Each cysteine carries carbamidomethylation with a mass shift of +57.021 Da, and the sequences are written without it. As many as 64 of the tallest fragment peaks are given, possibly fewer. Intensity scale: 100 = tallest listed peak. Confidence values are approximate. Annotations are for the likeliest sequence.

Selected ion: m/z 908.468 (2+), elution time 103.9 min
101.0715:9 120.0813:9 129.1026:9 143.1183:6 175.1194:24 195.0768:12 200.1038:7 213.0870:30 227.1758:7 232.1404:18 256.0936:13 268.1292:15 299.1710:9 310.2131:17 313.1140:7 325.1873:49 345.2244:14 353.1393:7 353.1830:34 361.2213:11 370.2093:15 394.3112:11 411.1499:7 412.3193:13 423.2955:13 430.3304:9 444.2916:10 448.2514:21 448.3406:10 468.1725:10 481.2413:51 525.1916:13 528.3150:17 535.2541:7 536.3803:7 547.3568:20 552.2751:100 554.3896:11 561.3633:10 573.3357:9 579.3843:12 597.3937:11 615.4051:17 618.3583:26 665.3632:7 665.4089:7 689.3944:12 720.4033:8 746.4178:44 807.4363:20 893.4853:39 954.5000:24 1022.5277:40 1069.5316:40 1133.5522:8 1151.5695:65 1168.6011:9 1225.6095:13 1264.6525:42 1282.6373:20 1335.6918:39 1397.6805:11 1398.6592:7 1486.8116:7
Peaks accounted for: 175.1194 (y(1)) | 361.2213 (y(3)) | 448.2514 (y(4)) | 618.3583 (y(6)) | 689.3944 (y(7)) | 746.4178 (y(8)) | 893.4853 (y(9)) | 1022.5277 (y(10)) | 1151.5695 (y(11)) | 1264.6525 (y(12)) | 1335.6918 (y(13)) | 353.1830 (b(4)) | 481.2413 (b(5)) | 552.2751 (b(6)) | 665.3632 (b(7)) | 1133.5522 (y(11)-H2O) | 535.2541 (b(6)-NH3) | 325.1873 (a(4)) | 200.1038 (internal-QA) | 299.1710 (internal-GLQ) | 370.2093 (internal-AGLQ) | 101.0715 (Q immonium) | 120.0813 (F immonium)
Suggested sequence: [-17.0265]-QAGLQALEEFGAGLSSVR (99%)
Molecular formula: C79H126N22O27
Monoisotopic mass: 1814.9163 Da
Intensity explained: 56%
Neutral mass: 1814.921 Da
Order not shown by the fragments: Q1-L4, G13-L14, S16-V17

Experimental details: Material from Homo sapiens was analysed. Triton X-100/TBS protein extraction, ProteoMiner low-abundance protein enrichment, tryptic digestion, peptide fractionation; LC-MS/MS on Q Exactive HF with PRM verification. Experimental condition: material: liver tissue; method: LC-MS/MS, Q Exactive HF. The peptide ions were fragmented by HCD.